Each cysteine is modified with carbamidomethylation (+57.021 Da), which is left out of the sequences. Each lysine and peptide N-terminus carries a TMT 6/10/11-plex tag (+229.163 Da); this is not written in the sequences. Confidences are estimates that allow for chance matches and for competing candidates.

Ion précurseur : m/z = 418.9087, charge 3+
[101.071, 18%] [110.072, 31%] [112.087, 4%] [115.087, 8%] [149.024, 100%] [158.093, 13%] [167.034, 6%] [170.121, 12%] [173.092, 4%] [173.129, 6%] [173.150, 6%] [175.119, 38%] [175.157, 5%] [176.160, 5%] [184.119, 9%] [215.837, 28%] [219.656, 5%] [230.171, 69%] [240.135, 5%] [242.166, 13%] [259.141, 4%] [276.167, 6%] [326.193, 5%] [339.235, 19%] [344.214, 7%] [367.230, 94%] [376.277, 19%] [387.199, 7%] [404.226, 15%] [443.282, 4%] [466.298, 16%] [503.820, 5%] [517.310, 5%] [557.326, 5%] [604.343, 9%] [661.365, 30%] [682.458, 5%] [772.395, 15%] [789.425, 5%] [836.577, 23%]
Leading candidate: HVQGSLQTR
Confidence in the match: 99%
Could also be: none close
Mass error: -0.0 ppm
From protein: Integrator complex subunit 6 (INTS6, Q9UL03)
Protein's organism: Homo sapiens
Observed mass: 1253.704 Da
Identified fragments: y1 175.119, y2 276.167, y3 404.226, y4 517.310, y5 604.343, y6 661.365, y7 789.425, b1 367.230, b1 2+ 184.119, b2 466.298, b4 2+ 326.193, y1-NH3 158.093, y2-NH3 259.141, y3-NH3 387.199, y7-NH3 772.395, a1 339.235, Q immonium 101.071, H immonium 110.072, R-NH3 immonium 112.087, whole tag 230.171

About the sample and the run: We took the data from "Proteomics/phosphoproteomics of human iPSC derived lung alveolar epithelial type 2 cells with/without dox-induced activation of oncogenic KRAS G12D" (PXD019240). The analysed material came from Homo sapiens. Proteolytic enzyme: trypsin. The experiment used Q Exactive HF-X as its mass spectrometer. Peaks come from MaxQuant's processed lists, in which most multiply charged fragments are given as 1+.